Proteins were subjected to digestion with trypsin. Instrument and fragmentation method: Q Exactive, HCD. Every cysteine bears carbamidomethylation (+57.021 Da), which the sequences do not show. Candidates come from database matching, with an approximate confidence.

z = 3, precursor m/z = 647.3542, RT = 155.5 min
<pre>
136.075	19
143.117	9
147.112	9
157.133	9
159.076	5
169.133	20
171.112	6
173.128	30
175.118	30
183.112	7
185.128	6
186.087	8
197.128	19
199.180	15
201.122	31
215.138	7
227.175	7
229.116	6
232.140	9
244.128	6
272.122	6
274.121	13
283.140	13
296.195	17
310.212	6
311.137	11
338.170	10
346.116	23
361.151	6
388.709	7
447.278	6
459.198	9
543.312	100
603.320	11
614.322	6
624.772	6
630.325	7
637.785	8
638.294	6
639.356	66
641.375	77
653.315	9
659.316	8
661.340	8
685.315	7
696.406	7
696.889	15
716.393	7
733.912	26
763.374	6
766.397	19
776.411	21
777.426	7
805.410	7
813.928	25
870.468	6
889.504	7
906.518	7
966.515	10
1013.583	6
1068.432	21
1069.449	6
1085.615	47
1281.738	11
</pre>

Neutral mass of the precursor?
Result 1939.041 Da; calc: (m/z − 1.00728) × 3.

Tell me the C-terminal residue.
Arginine, written R.

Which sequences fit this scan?
LSLCGQPVPVLHPGPVNR (99%)

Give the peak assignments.
ion	m/z
y1	175.118
y6	639.356
y7	776.411
y7++	388.709
y8	889.504
y10	1085.615
y10++	543.312
y12	1281.738
y12++	641.375
y14++	733.912
y15++	813.928
y16++	870.468
b2	201.122
b6	659.316
y13-NH3++	696.889
y15-NH3++	805.410
b2-H2O	183.112
b3-H2O	296.195
a2	173.128
int. PV-CO	169.133
int. GQ	186.087
int. PV	197.128
int. LC	274.121
int. GQP	283.140
int. PVL	310.212
int. CGQ	346.116
int. SLC	361.151
int. LCGQ	459.198

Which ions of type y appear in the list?
y1, y6, y7, y8, y10, y12, y14, y15 and y16.

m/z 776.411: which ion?
The peak at m/z 776.411 is the ion y7, which here means the last 7 residues (HPGPVNR), charge 1+.

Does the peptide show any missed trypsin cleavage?
None present.